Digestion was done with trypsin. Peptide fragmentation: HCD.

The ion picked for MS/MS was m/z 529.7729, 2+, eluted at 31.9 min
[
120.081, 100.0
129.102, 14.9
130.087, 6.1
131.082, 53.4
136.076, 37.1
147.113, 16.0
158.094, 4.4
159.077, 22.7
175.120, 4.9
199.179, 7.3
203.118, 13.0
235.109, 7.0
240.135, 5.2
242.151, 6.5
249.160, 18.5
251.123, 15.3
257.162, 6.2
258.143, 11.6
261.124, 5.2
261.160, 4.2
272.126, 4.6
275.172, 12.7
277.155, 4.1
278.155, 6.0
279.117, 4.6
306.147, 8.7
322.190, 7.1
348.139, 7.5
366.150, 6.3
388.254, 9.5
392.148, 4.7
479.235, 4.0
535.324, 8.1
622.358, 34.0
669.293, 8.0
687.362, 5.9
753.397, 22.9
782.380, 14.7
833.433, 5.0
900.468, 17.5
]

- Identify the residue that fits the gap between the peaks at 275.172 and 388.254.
  Spacing 113.082 -> leucine or isoleucine (L/I), residue mass 113.084.

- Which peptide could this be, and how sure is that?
  SAFMSFIQK
Conf.: very strong, 99%

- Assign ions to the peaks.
  120.08 immonium F, 129.10 y_1-H2O, 130.09 y_1-NH3, 131.08 a_2, 147.11 y_1, 159.08 b_2, 235.11 internal SF, 242.15 internal IQ, 251.12 internal FM-CO, 257.16 y_2-H2O, 258.14 y_2-NH3, 261.16 internal FI, 275.17 y_2, 279.12 internal FM, 306.15 b_3, 348.14 internal FMS-H2O, 366.15 internal FMS, 388.25 y_3, 479.24 internal MSFI, 535.32 y_4, 622.36 y_5, 753.40 y_6, 900.47 y_7

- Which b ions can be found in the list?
  b2 and b3.